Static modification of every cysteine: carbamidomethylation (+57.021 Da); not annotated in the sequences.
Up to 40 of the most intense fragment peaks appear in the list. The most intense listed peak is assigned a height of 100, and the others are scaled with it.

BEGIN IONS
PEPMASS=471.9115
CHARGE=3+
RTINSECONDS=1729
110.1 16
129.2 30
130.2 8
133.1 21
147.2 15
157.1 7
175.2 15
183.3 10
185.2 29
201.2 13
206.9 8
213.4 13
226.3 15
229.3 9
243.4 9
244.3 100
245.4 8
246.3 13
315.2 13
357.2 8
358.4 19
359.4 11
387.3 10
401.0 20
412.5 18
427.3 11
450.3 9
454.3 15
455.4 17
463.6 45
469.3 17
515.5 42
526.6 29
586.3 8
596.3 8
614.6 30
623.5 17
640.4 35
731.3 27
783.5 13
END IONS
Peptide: KVGTEVCNGGPAPK - 99%
Chemical formula: C59H100N18O20S; Monoisotopic mass: 1412.7082 Da; Precursor error: +3.2 ppm; Explained intensity: 48%; Backbone bonds with an ion: 9 of 13; Source protein: Rod cGMP-specific 3',5'-cyclic phosphodiesterase subunit beta (Pde6b, P23440); Organism: Mus musculus; Measured neutral mass: 1412.713 Da
Assignments:
- y1-H2O, 129.2
- y1, 147.2
- y4++, 206.9
- y2-H2O, 226.3
- y2, 244.3
- y3, 315.2
- a4, 358.4
- y8++, 401.0
- y4, 412.5
- y9++, 450.3
- y5, 469.3
- y6, 526.6
- b6-H2O, 596.3
- b6, 614.6
- y7, 640.4

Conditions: The study's record names Homo sapiens and Mus musculus. Enzymatic digestion was performed using trypsin. Run on Orbitrap Fusion Lumos, fragmented with HCD. Fragment masses are of low resolution, good to about 0.5 m/z.